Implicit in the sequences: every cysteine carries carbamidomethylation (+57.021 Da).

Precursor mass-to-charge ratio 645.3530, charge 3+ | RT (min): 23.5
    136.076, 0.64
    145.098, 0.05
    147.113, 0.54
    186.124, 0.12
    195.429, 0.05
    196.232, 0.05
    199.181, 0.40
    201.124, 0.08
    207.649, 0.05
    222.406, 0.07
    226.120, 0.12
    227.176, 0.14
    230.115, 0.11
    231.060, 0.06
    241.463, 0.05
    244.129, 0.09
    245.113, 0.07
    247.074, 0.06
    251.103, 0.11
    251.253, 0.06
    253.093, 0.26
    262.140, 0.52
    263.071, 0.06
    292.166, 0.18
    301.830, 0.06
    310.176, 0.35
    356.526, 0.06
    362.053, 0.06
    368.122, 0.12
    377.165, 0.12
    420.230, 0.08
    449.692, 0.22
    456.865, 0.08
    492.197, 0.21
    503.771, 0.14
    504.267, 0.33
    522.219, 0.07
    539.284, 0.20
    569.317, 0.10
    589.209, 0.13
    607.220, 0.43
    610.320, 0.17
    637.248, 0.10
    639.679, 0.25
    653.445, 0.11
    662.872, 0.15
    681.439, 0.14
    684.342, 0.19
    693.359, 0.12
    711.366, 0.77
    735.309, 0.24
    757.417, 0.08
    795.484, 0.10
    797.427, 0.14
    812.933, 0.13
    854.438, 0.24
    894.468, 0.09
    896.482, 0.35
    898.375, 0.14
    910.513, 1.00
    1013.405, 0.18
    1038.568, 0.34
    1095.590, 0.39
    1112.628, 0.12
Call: LLLRGQNDQGKTATQYK
Confidence in the match: 99%
PTMs: none
Elemental formula: C83H140N26O27
Mass error: -0.5 ppm
Explained intensity: 62%
Backbone bonds with an ion: 11 of 16
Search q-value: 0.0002
Observed mass: 1933.037 Da
Order not fixed by the main ion series: L3-Q6, T14-Q15
Ion assignments: imm(Y) 136.076 | y1 147.113 | GK internal 186.124 | a2 199.181 | b2 227.176 | TQ internal 230.115 | y2-H2O 292.166 | y2 310.176 | y7++ 420.230 | y9-H2O++ 503.771 | y9-NH3++ 504.267 | y4 539.284 | y5 610.320 | parent-NH3+++ 639.679 | a6 653.445 | b12++ 662.872 | b6 681.439 | y6-H2O 693.359 | y6 711.366 | b7 795.484 | b15++ 812.933 | y15++ 854.438 | b16++ 894.468 | y8 896.482 | b8 910.513 | b9 1038.568 | b10 1095.590

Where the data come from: The origin of the sample is Arabidopsis thaliana. Sample conditions: strain: Col-0; material: seedlings; time: 2 weeks old. The proteins underwent trypsin digestion. Run on Q Exactive, fragmented with HCD.